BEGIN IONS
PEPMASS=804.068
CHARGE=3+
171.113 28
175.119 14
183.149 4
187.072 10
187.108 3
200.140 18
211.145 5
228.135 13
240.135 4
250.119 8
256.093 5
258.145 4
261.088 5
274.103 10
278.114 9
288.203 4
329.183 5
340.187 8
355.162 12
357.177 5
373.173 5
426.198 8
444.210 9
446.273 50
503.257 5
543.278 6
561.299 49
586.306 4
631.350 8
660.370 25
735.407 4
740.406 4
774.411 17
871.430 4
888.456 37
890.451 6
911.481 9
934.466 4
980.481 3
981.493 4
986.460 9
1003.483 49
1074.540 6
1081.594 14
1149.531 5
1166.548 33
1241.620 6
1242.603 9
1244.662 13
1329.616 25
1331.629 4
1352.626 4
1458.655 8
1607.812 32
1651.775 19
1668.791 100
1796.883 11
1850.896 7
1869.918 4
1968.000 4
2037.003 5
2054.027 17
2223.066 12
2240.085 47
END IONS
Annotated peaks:
y_1 175.119
y_2 288.203
y_4 446.273
y_5 561.299
y_6 660.370
y_7 774.411
y_8 888.456
y_9 1003.483
y_10 1166.548
y_11 1329.616
y_12 1458.655
y_14 1668.791
y_15 1796.883
y_16^2 934.466
y_18 2054.027
y_20 2240.085
b_2 171.113
b_3 228.135
b_4 357.177
b_5 444.210
b_6 543.278
b_11 1081.594
b_12 1244.662
y_8-NH3 871.430
y_9-NH3 986.460
y_14-NH3 1651.775
y_16-NH3 1850.896
y_18-NH3 2037.003
y_20-NH3 2223.066
b_5-H2O 426.198
a_3 200.140
a_4 329.183
internal PL-CO 183.149
internal GE 187.072
internal SV 187.108
internal PL 211.145
internal SVA-H2O 240.135
internal GES-H2O 256.093
internal SVA 258.145
internal GES 274.103
internal PLE 340.187
internal VGES 373.173
Call: AVGESVAKPLEYYDNNVN[Deamidated]GTLR - 0.99
Elemental formula: C105H164N28O37 | Theoretical neutral mass: 2409.1812 Da | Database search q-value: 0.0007 | Neutral mass: 2409.182 Da

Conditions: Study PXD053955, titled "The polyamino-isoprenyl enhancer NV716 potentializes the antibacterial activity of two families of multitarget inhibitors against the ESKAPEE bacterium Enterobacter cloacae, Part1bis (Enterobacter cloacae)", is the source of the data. Sampled organism(s): Enterobacter cloacae. Sample details: strain: ATCC 23355; material: cell lysate; extract: streptavidin enrichment of click-labelled proteins. The proteins had been digested by trypsin. Measurements were performed with Q Exactive Plus as the instrument. Fragment peaks have been charge-reduced to 1+ wherever their charge could be determined.